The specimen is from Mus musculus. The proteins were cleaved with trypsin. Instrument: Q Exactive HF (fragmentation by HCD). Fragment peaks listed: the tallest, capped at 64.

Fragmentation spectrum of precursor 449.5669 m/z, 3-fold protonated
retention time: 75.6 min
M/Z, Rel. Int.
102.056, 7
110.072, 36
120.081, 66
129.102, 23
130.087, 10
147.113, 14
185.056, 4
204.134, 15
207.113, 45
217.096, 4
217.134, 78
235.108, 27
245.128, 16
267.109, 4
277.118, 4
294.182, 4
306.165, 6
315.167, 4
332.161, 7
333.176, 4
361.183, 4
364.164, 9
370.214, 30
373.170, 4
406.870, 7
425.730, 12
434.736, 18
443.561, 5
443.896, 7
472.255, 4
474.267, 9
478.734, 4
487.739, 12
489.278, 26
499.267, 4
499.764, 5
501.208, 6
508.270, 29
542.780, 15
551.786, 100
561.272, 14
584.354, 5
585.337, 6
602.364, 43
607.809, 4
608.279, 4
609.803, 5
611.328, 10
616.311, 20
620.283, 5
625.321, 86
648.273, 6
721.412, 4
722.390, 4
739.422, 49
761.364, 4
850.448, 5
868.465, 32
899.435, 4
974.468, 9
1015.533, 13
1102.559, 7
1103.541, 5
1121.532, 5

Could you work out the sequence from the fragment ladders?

Precursor m/z = 449.5669, charge = 3+, neutral mass = 1345.679 Da.

y ions, from the C-terminus, starting at water plus a proton (19.018):
y1 147.113: +128.095 = K
y2 204.134: +57.021 = G
y3 333.176: +129.042 = E
y4 489.278: +156.102 = R
y5 602.364: +113.086 = L/I
y6 739.422: +137.058 = H
y7 868.465: +129.043 = E
y8 1015.533: +147.068 = F
y9 1102.559: +87.026 = S
Taking the last y ion from MH+ leaves 244.13 = possibly F + P, or L/I + M

The b-ion series, read from the N-terminus, with a start of 1.007 (one proton):
b2 245.128: +244.121 = possibly F + P, or L/I + M
b3 332.161: +87.033 = S

Putting the steps together: [gap 244.121]SFEHLREGK. This is not a full sequence. L = Leu or Ile.

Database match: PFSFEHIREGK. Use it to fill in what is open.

PF accounts for the 244.121 gap (calc. 244.121).
Its calculated mass is 1345.678 Da, and the precursor gives 1345.679.

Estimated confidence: very strong, 99%
What each peak is:
102.056: imm E
110.072: imm H
120.081: imm F
129.102: y1-H2O+
130.087: y1-NH3+
147.113: y1+
204.134: y2+
207.113: internal FS-CO
217.096: internal FS-H2O
217.134: a2+
235.108: internal FS
245.128: b2+
267.109: internal EH
277.118: internal FE
315.167: y3-H2O+
332.161: b3+
333.176: y3+
364.164: b6-H2O++
370.214: y6++
373.170: b6++
425.730: y7-H2O++
434.736: y7++
443.561: p-H2O+++
443.896: p-NH3+++
472.255: y4-NH3+
489.278: y4+
499.267: y8-H2O++
501.208: internal SFEH
508.270: y8++
542.780: y9-H2O++
551.786: y9++
584.354: y5-H2O+
585.337: y5-NH3+
602.364: y5+
616.311: y10-H2O++
625.321: y10++
721.412: y6-H2O+
722.390: y6-NH3+
739.422: y6+
850.448: y7-H2O+
868.465: y7+
1015.533: y8+
1102.559: y9+